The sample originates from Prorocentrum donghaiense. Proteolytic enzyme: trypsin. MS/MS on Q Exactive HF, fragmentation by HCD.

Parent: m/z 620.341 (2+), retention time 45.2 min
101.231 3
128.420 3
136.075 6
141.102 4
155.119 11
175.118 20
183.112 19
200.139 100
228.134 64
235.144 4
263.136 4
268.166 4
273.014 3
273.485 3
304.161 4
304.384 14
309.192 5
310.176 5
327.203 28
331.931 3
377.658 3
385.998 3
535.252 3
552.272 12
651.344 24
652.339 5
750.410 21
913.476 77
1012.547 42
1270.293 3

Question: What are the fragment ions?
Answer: Y immonium = 136.08, y(1) = 175.12, a(2) = 200.14, b(2) = 228.13, int VY-CO = 235.14, int VY = 263.14, y(2) = 304.16, b(3)-H2O = 309.19, b(3)-NH3 = 310.18, b(3) = 327.20, y(4)-NH3 = 535.25, y(4) = 552.27, y(5) = 651.34, y(6) = 750.41, y(7) = 913.48, y(8) = 1012.55

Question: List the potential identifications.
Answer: NLVYVVFTER (prob. 99%)

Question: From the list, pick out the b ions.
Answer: b2 and b3.